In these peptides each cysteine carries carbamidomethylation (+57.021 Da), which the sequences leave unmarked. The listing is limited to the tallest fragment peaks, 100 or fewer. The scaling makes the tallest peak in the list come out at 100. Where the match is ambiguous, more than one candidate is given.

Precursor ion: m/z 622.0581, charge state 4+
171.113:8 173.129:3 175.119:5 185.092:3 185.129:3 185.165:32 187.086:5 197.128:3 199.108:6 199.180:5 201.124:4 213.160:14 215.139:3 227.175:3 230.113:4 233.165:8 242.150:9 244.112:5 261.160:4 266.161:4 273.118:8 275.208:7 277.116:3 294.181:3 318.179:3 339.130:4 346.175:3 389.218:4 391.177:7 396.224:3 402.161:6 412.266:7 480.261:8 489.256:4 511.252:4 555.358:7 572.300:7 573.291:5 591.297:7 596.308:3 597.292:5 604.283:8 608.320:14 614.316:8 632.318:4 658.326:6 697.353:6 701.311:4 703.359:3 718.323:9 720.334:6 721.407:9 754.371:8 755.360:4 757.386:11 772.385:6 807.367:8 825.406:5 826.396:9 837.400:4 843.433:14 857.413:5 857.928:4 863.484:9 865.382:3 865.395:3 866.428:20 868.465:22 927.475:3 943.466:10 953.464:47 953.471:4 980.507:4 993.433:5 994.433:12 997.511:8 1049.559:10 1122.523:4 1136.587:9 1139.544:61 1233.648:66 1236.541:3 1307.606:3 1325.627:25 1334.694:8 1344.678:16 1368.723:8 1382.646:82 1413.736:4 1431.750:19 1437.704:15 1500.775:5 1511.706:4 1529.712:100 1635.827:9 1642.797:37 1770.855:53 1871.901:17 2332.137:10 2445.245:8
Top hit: VLTGNETGALFGWWSFFCHKK
Confidence: 99%
Modified residues: only the fixed ones | Formula: C118H165N29O29S | Mass error: -0.6 ppm | Share of listed intensity explained: 57% | Cleavages seen: 14 of 20 | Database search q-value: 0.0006 | Protein match: Phosphoglucomutase-2 (NEMVEDRAFT_v1g163252, A7RVP4)
Peak annotations:
internal AL 185.129
a2 185.165
internal LT-H2O 197.128
b2 213.160
internal LT 215.139
internal TGA 230.113
internal LF-CO 233.165
internal GAL 242.150
internal LF 261.160
internal HK 266.161
internal TGN 273.118
y2 275.208
internal LFG 318.179
internal GALF 389.218
internal FGW 391.177
internal TGNE 402.161
y3 412.266
y4 572.300
b6-H2O 596.308
b6-NH3 597.292
b6 614.316
b7-H2O 697.353
b8-H2O 754.371
b8-NH3 755.360
b8 772.385
b9-H2O 825.406
b9-NH3 826.396
y13²⁺ 857.413
y6 866.428
y7 953.464
y8-NH3 1122.523
y8 1139.544
y9-H2O 1307.606
y9 1325.627
y10 1382.646
y11-H2O 1511.706
y11 1529.712
y12 1642.797
y14 1770.855
y15 1871.901

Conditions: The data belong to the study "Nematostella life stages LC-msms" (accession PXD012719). Sample origin: Nematostella vectensis. Peptides were generated by digestion with trypsin. Measurements were performed with Q Exactive as the instrument. These are deconvoluted peaks, so an ion of higher charge, the precursor included, can appear at its 1+ m/z.